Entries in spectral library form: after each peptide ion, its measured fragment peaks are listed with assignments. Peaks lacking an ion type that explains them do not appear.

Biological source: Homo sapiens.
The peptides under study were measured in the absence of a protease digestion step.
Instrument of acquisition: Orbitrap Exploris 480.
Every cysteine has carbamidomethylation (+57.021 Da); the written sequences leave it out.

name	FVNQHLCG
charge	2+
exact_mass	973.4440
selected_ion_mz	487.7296
# mass/charge,Relative intensity,annotation
827.385,16,y7
728.316,64,y6
626.301,5,b5
614.273,4,y5
493.251,18,int NQHL
380.168,16,int NQH
247.144,17,b2
236.070,12,y2
219.149,86,a2
133.044,4,imm(C(cam))
120.081,100,imm(F)
110.071,10,imm(H)
//
Confidence: very strong, 99%

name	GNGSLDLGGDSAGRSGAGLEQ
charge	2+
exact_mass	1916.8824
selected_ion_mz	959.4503
# mass/charge,Relative intensity,annotation
1642.791,9,b19
1489.693,30,y16
1472.672,12,b17
1374.664,29,y15
1261.578,100,y14
1257.578,7,b14
1204.555,30,y13
1147.531,11,y12
1032.504,23,y11
950.443,19,precursor-H2O++
945.477,10,y10
886.415,25,b20++
877.909,7,b20-NH3++
874.435,28,y9
661.319,8,y7
657.322,13,b7
640.298,14,b7-NH3
639.311,13,b7-H2O
622.286,7,y14-H2O++
544.236,14,b6
526.225,13,b6-H2O
446.226,7,y4
412.182,8,b5-NH3
276.119,14,y2
258.109,22,y2-H2O
147.076,18,y1
//
Confidence: very strong, 99%